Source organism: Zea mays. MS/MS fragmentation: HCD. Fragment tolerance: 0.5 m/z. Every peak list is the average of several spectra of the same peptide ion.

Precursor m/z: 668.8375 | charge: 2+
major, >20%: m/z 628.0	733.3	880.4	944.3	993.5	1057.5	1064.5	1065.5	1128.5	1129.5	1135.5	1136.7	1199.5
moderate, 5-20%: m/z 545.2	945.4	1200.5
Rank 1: HAALFTSTVM(ox)SR
ID confidence: 0.90
PTMs: oxidation on M10
Elemental formula: C57H93N17O18S
Matched intensity: 35%
Cleavages seen: 4 of 11
Stretches of unproven order: F5-R12
Peaks accounted for:
y8: 944.3
y8 M+1: 945.4
y9: 1057.5
y10: 1128.5
y10 M+1: 1129.5
y11: 1199.5
y11 M+1: 1200.5